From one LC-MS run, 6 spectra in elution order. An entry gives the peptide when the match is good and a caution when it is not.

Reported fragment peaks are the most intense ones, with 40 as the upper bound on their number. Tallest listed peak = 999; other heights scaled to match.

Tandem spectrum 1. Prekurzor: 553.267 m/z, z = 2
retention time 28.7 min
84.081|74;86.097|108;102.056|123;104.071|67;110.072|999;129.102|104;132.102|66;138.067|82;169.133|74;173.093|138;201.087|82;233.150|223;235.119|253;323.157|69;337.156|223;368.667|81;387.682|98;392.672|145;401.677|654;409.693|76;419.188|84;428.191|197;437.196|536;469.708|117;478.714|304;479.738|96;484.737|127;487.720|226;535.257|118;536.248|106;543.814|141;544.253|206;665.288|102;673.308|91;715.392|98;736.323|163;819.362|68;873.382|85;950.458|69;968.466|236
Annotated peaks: nothing assigned
Best match: no reliable match

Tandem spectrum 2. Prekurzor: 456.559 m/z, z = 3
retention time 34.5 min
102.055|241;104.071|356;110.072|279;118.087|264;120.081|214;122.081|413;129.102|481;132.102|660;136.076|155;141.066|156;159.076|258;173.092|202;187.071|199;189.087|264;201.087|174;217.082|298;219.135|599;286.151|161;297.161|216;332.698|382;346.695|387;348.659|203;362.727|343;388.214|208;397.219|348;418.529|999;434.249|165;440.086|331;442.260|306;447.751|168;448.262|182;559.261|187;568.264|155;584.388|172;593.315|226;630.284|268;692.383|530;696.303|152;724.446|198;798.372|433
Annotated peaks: nothing assigned
Best match: unidentified

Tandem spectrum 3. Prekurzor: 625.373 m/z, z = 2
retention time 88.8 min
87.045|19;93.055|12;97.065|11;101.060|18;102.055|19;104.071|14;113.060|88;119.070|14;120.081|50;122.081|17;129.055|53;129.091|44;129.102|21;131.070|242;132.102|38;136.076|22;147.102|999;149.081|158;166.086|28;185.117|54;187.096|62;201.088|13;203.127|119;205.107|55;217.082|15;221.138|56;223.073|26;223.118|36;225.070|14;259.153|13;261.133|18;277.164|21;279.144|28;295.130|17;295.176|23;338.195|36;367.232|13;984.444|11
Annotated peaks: nothing assigned
Best match: unidentified

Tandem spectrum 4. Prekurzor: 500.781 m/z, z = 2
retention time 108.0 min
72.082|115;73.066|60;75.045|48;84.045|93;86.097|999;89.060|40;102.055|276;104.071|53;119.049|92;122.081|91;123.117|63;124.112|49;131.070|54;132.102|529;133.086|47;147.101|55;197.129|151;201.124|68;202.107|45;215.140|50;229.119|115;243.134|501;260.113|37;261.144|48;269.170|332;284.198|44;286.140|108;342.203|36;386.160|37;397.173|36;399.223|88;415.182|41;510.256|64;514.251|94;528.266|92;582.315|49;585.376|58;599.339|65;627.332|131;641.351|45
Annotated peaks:
y1 +L	132.102
y2 +E	261.144
b2 +VE	229.119
b3 +G	286.140
b4 +I	399.223
b5 +E	528.266
b6 +I	641.351
y2-H2O	243.134
y3-H2O	342.203
b5-H2O	510.256
a2	201.124
V immonium	72.082
E-H2O immonium	84.045
L/I immonium	86.097
E immonium	102.055
Best match: VEGIEIVEL (prob. 85%)
Modified residues: none; Molecular formula: C45H77N9O16; Theoretical neutral mass: 999.5488 Da

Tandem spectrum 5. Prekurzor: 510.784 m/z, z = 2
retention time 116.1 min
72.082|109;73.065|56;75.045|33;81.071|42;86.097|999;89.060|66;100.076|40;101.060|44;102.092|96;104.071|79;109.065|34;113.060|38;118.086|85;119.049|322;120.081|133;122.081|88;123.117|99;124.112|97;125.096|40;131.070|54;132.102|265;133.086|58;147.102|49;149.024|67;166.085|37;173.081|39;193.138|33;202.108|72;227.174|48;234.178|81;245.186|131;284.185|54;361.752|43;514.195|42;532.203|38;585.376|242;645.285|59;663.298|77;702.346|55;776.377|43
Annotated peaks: nothing assigned
Best match: not identified

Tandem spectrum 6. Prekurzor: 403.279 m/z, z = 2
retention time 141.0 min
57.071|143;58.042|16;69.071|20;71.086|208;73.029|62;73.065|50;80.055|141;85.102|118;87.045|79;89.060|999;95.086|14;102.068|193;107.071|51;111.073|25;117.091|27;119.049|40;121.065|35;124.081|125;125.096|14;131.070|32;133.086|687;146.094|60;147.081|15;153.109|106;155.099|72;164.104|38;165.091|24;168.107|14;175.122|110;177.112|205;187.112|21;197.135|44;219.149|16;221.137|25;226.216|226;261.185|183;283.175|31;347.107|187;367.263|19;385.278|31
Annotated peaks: nothing assigned
Best match: no confident match

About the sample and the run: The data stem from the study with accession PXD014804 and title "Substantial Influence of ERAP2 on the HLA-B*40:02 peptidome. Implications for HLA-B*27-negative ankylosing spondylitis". The biological source of the sample is Homo sapiens. Conditions of this sample: strain: HMy2.C1R transfected with HLA-B*40:02; material: B lymphoblastoid cells; extract: HLA class I-bound peptides (W6/32 immunoaffinity, acid elution). There was no protease digestion in this experiment. Instrument: Q Exactive; fragmentation: HCD.